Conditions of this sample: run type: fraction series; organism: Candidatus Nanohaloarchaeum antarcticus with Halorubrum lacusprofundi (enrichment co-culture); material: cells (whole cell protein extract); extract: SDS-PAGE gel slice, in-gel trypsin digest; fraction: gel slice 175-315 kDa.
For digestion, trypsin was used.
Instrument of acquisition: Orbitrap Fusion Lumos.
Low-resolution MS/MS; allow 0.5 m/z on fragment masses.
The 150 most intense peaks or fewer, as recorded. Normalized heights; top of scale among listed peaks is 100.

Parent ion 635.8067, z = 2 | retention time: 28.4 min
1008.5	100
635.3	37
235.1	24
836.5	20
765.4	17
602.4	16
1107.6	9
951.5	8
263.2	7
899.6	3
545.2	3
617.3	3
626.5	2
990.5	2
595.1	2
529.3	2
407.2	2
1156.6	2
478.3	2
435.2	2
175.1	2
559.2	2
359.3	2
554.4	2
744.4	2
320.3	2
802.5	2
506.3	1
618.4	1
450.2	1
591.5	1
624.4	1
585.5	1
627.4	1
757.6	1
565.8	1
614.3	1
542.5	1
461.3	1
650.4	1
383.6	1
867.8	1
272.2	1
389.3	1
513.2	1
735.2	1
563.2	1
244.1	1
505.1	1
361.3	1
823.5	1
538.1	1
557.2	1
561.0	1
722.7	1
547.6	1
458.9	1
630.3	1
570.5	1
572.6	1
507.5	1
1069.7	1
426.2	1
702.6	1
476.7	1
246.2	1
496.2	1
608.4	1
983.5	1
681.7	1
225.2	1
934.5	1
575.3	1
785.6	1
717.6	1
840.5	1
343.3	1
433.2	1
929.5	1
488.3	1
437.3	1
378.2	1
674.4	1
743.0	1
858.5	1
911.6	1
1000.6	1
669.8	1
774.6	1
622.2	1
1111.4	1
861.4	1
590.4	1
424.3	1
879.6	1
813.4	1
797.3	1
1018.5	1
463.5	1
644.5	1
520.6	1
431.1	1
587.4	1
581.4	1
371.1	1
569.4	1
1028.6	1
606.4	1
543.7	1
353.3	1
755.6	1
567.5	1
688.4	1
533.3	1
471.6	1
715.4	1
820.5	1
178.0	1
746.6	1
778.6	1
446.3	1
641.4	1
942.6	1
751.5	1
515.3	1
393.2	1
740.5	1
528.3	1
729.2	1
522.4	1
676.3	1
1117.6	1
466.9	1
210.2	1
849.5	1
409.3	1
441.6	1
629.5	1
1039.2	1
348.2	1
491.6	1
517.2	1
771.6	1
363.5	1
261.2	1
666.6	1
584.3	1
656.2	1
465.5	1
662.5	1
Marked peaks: 545.2 (y4) | 602.4 (y5) | 765.4 (y6) | 836.5 (y7) | 951.5 (y8) | 1008.5 (y9) | 1107.6 (y10) | 263.2 (b2) | 990.5 (y9-18) | 235.1 (a2) | 407.2 (a4)
Interpretation: YVGDAYGE(+57.02)LAR [75%] / another sequence or form [25%]
Precursor neutral mass: 1269.599 Da